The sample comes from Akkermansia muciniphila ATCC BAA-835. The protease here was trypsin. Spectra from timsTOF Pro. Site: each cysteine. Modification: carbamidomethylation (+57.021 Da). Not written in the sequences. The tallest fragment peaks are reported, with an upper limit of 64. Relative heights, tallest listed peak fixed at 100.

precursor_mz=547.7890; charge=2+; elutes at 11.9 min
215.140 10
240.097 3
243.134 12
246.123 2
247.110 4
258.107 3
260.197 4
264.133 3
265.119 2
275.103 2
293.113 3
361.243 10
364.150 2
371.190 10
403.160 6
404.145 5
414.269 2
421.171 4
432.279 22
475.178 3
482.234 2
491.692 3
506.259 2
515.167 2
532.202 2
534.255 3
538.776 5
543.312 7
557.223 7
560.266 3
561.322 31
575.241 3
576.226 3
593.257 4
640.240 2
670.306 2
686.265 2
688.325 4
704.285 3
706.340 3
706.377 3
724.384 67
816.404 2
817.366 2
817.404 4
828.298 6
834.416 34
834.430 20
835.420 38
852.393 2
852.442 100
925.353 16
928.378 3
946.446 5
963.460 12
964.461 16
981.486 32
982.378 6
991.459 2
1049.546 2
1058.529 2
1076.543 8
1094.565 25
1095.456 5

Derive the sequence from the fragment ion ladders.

Precursor record: m/z 547.7890 | charge 2+ | neutral mass 1093.563 Da.

The y ladder begins at 19.018 (water plus a proton) and is read from the C-terminus:
y2 260.197: +241.179 = a mass that would fit K + L/I
y3 361.243: +101.046 = T
y4 432.279: +71.036 = A
y5 561.322: +129.043 = E
y6 724.384: +163.062 = Y
y7 852.442: +128.058 = Q
y8 981.486: +129.044 = E
What remains between the final y ion and the whole peptide (MH+)? 113.08 = L/I

b series read N-terminus first; origin at a proton (1.007):
b2 243.134: +242.127 = a mass that would fit E + L/I, or K + N
b3 371.190: +128.056 = Q
b4 534.255: +163.065 = Y

So far the sequence reads LEQYEAT{241.179}, with masses in place of the unread parts. Any L could be I.

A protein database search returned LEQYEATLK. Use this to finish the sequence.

241.179 Da is LK, whose residues add up to 241.179.
Peptide mass: 1093.566 Da (calculated).

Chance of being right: 99%
Fragment assignments:
* 260.197 = y2
* 361.243 = y3
* 432.279 = y4
* 561.322 = y5
* 724.384 = y6
* 852.442 = y7
* 981.486 = y8
* 243.134 = b2
* 371.190 = b3
* 534.255 = b4
* 414.269 = y4-H2O
* 543.312 = y5-H2O
* 706.377 = y6-H2O
* 834.430 = y7-H2O
* 835.420 = y7-NH3
* 964.461 = y8-NH3
* 817.366 = b7-H2O
* 215.140 = a2
* 506.259 = a4
* 1094.565 = precursor
* 240.097 = internal EQ-H2O
* 258.107 = internal EQ
* 265.119 = internal YE-CO
* 275.103 = internal YE-H2O
* 293.113 = internal YE
* 364.150 = internal YEA
* 403.160 = internal EQY-H2O
* 421.171 = internal EQY